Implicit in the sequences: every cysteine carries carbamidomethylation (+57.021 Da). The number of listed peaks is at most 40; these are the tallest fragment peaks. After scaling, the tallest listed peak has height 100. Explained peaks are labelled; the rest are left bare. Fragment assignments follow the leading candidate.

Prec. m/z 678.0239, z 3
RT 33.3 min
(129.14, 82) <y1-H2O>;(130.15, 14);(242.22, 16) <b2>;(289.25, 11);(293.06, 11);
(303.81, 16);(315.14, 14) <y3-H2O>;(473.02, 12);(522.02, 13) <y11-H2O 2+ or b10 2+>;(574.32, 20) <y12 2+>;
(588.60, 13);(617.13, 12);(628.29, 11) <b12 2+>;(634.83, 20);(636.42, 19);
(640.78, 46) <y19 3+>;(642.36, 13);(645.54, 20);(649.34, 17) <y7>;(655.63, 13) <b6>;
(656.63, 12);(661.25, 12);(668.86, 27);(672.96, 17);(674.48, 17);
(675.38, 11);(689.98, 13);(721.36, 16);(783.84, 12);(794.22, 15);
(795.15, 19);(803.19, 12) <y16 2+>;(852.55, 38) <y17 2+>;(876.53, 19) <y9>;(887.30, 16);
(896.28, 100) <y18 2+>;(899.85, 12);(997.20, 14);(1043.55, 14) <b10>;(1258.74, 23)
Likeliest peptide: IKSVQVDDSAIVKDGSGEGK
Confidence: probable, 90%
Formula: C85H146N24O33; Calculated monoisotopic mass: 2031.0484 Da; Error: +0.7 ppm; Share of listed intensity explained: 51%; Cleavages seen: 10 of 19; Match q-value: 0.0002; Species: Methylorubrum extorquens; Measured neutral mass: 2031.050 Da

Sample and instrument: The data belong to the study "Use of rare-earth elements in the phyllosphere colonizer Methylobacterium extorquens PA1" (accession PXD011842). The biological material was derived from Methylorubrum extorquens PA1. Experimental condition: strain: PA1; material: bacterial cells. Proteins were digested with trypsin. Instrument = Orbitrap Fusion; fragmentation = HCD. The fragment scans are low resolution (about ±0.5 m/z).